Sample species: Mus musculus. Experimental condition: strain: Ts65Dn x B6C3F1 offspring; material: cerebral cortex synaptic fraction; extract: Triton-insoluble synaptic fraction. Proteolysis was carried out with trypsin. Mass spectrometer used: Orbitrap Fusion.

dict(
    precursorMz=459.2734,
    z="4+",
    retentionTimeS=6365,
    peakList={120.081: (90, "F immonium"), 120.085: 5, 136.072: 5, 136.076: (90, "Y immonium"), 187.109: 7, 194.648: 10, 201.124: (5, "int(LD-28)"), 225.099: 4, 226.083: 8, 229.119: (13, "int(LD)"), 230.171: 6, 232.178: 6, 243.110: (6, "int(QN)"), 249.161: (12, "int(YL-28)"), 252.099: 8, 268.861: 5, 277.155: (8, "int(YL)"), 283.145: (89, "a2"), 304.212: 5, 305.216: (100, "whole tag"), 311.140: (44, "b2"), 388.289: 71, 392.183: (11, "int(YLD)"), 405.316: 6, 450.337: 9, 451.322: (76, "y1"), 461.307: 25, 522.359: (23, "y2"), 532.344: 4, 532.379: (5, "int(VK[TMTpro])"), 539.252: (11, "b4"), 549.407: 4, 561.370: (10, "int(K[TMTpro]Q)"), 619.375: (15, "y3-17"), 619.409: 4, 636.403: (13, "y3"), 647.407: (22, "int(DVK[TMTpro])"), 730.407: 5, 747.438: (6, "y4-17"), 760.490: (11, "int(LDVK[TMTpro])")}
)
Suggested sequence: FYLDVK[TMTpro]QNAK[TMTpro] (high)
Molecular formula: C73[13C]14H138N16[15N]4O22
Bond coverage: 5 of 9
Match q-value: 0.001
Observed mass: 1833.064 Da
Order taken from the database: F1-Y2, L3-D4, V5-Q7